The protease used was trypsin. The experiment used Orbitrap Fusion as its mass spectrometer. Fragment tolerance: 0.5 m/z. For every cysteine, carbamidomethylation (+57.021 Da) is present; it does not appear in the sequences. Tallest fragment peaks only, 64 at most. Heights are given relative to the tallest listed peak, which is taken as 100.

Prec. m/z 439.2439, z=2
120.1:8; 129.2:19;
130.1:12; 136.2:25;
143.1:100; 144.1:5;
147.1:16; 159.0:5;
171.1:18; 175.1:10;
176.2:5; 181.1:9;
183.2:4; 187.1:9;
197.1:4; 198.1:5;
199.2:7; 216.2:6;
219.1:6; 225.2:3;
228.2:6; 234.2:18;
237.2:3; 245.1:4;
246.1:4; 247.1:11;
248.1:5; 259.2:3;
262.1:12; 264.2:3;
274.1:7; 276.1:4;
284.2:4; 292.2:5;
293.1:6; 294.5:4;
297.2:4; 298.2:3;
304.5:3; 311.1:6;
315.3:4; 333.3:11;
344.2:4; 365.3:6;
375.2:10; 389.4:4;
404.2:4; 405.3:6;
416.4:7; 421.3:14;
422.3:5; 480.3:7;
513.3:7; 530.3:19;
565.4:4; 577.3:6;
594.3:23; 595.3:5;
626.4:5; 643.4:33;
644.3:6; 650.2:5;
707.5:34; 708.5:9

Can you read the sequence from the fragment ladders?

From precursor m/z 439.2439 and charge 2+, the neutral mass comes to 876.473 Da.

Stepping through the y ions from the C-terminus, beginning from water plus a proton (19.018):
y1 147.1: +128.1 = K/Q
y2 234.2: +87.1 = S
y3 333.3: +99.1 = V
y4 480.3: +147.0 = maybe F, or M(+15.99)
y5 594.3: +114.0 = N
y6 707.5: +113.2 = L/I
Step from the final y ion to the whole peptide (MH+): 170.0 = a gap that fits A + V, or G + L/I (order open)

b series read N-terminus first; origin at a proton (1.007):
b2 171.1: +170.1 = a gap that fits A + V, or G + L/I (order open)
b3 284.2: +113.1 = L/I

Reading, N- to C-terminus: [170.1 Da]LN[147.0 Da]VS(K/Q) (unresolved stretches are given as masses). Any L could be I.

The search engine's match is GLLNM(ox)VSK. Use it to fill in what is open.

170.1 Da is GL, whose residues add up to 170.106.
147.0 Da is M(ox), whose residues add up to 147.035.
Calculated mass 876.474 Da; observed 876.473 Da.

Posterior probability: 0.99
Fragment matches: 147.1: y1, 234.2: y2, 333.3: y3, 480.3: y4, 594.3: y5, 707.5: y6, 171.1: b2, 284.2: b3, 129.2: y1-H2O, 216.2: y2-H2O, 315.3: y3-H2O, 577.3: y5-NH3, 143.1: a2, 595.3: y5 isotope, 708.5: y6 isotope